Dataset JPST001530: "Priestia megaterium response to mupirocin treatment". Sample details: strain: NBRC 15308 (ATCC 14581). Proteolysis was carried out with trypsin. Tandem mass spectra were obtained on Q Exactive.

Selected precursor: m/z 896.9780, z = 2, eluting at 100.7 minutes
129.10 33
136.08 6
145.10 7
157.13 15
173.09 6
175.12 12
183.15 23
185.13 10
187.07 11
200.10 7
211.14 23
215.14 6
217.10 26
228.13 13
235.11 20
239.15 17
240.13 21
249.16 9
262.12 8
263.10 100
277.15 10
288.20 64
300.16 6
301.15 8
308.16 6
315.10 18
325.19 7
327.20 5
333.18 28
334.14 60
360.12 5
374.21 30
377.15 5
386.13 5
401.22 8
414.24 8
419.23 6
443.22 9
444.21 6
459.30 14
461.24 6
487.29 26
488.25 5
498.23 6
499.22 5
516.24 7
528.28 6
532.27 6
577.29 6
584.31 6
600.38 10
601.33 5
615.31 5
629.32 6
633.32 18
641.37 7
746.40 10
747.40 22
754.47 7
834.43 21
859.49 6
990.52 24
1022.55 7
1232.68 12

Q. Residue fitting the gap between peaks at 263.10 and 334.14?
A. Observed difference: 71.04. Matching residue: alanine (A). Residue mass: 71.04.

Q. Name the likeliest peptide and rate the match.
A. FDALNPIYIITAQKGE
Probability correct: 0.99

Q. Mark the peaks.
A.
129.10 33 n/a
136.08 6 immonium Y
145.10 7 n/a
157.13 15 n/a
173.09 6 n/a
175.12 12 n/a
183.15 23 n/a
185.13 10 n/a
187.07 11 y2-H2O+
200.10 7 n/a
211.14 23 n/a
215.14 6 n/a
217.10 26 n/a
228.13 13 n/a
235.11 20 a2+
239.15 17 n/a
240.13 21 n/a
249.16 9 n/a
262.12 8 n/a
263.10 100 b2+
277.15 10 n/a
288.20 64 n/a
300.16 6 internal-DAL
301.15 8 internal-TAQ
308.16 6 n/a
315.10 18 n/a
325.19 7 internal-LNP
327.20 5 n/a
333.18 28 y3+
334.14 60 b3+
360.12 5 n/a
374.21 30 internal-PIY
377.15 5 n/a
386.13 5 n/a
401.22 8 n/a
414.24 8 n/a
419.23 6 n/a
443.22 9 y4-H2O+
444.21 6 y4-NH3+
459.30 14 n/a
461.24 6 y4+
487.29 26 internal-PIYI
488.25 5 internal-NPIY
498.23 6 n/a
499.22 5 n/a
516.24 7 n/a
528.28 6 n/a
532.27 6 y5+
577.29 6 n/a
584.31 6 n/a
600.38 10 internal-PIYII
601.33 5 n/a
615.31 5 y6-H2O+
629.32 6 n/a
633.32 18 y6+
641.37 7 n/a
746.40 10 y7+
747.40 22 n/a
754.47 7 n/a
834.43 21 n/a
859.49 6 y8+
990.52 24 n/a
1022.55 7 y9+
1232.68 12 y11+
Probably mixed in: TADEVLNVLNKESGLLGVSGISSDLR/3 at m/z 896.15, with b2+ = 173.09; y1+ = 175.12; y2+ = 288.20; y5+ = 577.29; y7+ = 747.40; y8+ = 834.43; y10+ = 990.52